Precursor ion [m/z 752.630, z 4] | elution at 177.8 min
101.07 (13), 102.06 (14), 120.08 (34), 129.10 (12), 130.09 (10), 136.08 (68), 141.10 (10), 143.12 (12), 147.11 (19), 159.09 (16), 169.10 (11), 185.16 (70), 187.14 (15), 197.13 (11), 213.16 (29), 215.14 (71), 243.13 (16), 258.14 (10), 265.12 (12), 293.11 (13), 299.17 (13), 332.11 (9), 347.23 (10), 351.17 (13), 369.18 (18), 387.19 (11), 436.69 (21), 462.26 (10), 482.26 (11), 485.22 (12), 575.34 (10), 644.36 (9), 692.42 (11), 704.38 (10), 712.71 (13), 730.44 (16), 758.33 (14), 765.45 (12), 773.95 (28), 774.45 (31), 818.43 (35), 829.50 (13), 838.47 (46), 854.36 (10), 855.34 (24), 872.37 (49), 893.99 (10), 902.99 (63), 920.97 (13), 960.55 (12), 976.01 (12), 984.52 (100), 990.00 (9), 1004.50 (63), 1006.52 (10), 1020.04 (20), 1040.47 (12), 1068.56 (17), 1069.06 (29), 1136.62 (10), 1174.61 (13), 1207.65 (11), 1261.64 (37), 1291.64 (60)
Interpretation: SPTNTQENPAYEEYIRPLLQSWRSK
How sure: 0.90
Molecular formula: C133H203N37O43 | Intensity explained: 46% | Protein: Peroxisomal acyl-coenzyme A oxidase 2 (ACOX2, Q99424) | Precursor neutral mass: 3006.491 Da | Order not fixed by the main ion series: S1-E7, I15-S24
What each peak is:
101.07 13 immonium Q
102.06 14 immonium E
120.08 34 ?
129.10 12 y1-H2O+
130.09 10 y1-NH3+
136.08 68 immonium Y
141.10 10 ?
143.12 12 ?
147.11 19 y1+
159.09 16 immonium W
169.10 11 ?
185.16 70 ?
187.14 15 ?
197.13 11 ?
213.16 29 ?
215.14 71 ?
243.13 16 ?
258.14 10 a3+
265.12 12 ?
293.11 13 ?
299.17 13 ?
332.11 9 ?
347.23 10 ?
351.17 13 ?
369.18 18 ?
387.19 11 ?
436.69 21 ?
462.26 10 ?
482.26 11 ?
485.22 12 ?
575.34 10 ?
644.36 9 ?
692.42 11 y11++
704.38 10 ?
712.71 13 y17+++
730.44 16 ?
758.33 14 b7+
765.45 12 ?
773.95 28 y12++
774.45 31 y12++ isotope
818.43 35 ?
829.50 13 ?
838.47 46 y13++
854.36 10 b8-H2O+
855.34 24 b8-NH3+
872.37 49 b8+
893.99 10 y14-H2O++
902.99 63 y14++
920.97 13 ?
960.55 12 ?
976.01 12 y15-NH3++
984.52 100 y15++
990.00 9 ?
1004.50 63 ?
1006.52 10 ?
1020.04 20 y16++
1040.47 12 b10+
1068.56 17 y17++
1069.06 29 y17++ isotope
1136.62 10 ?
1174.61 13 ?
1207.65 11 ?
1261.64 37 ?
1291.64 60 ?

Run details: Organism of origin: Homo sapiens. Sample conditions: method: Q Exactive, LC-MS/MS. Proteolysis: trypsin. The spectra were recorded with HCD fragmentation.